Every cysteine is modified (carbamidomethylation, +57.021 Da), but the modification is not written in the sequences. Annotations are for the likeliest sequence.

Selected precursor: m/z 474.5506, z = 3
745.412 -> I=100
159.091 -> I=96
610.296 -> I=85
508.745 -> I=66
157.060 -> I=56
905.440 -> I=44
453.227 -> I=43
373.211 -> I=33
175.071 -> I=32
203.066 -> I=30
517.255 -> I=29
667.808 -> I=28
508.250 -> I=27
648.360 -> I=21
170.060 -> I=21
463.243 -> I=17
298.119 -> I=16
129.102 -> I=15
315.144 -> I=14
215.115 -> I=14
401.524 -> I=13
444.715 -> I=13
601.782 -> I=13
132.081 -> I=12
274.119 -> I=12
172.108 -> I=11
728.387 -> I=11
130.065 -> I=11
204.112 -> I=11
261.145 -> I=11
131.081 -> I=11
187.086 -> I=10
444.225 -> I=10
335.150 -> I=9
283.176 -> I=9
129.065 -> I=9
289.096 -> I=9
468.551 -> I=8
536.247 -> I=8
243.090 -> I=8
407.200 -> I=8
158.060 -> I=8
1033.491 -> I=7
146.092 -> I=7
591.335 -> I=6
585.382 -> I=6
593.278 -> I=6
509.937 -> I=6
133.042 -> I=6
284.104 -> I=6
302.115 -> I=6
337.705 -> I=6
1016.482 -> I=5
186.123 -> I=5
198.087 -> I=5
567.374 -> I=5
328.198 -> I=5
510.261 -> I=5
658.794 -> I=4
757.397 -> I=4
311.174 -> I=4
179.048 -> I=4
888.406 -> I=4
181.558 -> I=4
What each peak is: {"y1": 179.05, "y2": 335.15, "y3": 463.24, "y4": 591.34, "y5": 648.36, "y6": 745.41, "y6^2": 373.21, "y7": 905.44, "y7^2": 453.23, "y8": 1033.49, "y8^2": 517.26, "y9^2": 610.30, "y9^3": 407.20, "y10^2": 667.81, "b2": 203.07, "y6-NH3": 728.39, "y7-NH3": 888.41, "y7-NH3^2": 444.72, "y8-NH3": 1016.48, "y8-NH3^2": 508.75, "y9-NH3^2": 601.78, "y10-H2O^2": 658.79, "a2": 175.07, "prec-H2O^3": 468.55, "internal GK": 186.12, "internal DW-CO": 274.12, "internal PGK": 283.18, "internal QC": 289.10, "internal DW": 302.12, "internal WQ": 315.14, "internal PGKKR": 567.37, "immonium C(cam)": 133.04, "immonium W": 159.09}
Rank 1: SDWQCPGKKRC
Probability correct: 99%
Precursor mass error: -2.8 ppm
Matched intensity: 69%
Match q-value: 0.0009
From protein: Antileukoproteinase (SLPI, P03973)
Position in protein: 53-63
Precursor neutral mass: 1420.630 Da
Residues the ladder does not order: none

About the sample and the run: Species of origin: Homo sapiens. Experimental condition: material: tear fluid; extract: endogenous peptides (10 kDa filtrate). Enzyme: none (no digestion step). The instrument was Orbitrap Eclipse, and the fragmentation method was HCD.